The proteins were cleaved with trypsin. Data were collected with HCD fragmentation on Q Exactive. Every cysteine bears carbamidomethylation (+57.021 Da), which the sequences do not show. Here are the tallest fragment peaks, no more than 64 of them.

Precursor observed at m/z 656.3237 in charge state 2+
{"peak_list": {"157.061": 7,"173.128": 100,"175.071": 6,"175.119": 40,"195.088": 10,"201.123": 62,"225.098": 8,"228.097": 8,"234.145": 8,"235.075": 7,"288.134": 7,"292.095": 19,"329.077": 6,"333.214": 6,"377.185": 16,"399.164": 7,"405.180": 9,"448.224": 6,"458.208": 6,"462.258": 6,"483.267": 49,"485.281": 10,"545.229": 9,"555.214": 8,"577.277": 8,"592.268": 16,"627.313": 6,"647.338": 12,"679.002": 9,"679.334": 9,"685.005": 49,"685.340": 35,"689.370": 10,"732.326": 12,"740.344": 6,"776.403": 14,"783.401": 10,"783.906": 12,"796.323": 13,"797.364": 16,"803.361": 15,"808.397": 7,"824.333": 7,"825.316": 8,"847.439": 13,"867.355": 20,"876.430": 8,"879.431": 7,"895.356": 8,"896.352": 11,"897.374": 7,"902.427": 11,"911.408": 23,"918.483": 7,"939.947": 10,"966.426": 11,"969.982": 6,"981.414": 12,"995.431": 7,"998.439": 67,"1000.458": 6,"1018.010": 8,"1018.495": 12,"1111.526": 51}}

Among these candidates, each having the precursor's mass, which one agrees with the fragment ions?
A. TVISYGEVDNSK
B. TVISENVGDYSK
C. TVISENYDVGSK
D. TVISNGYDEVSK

Final answer: D, TVISNGYDEVSK. Per candidate, the matched b and y ions number 5 for A, 5 for B, 5 for C and 10 for D.

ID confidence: 0.99
Explained peaks: a2 = 173.128 | b2 = 201.123 | y2 = 234.145 | y3 = 333.214 | y4 = 462.258 | y5 = 577.277 | y6 = 740.344 | y7 = 797.364 | y8 = 911.408 | y9-NH3 = 981.414 | y9 = 998.439 | y10 = 1111.526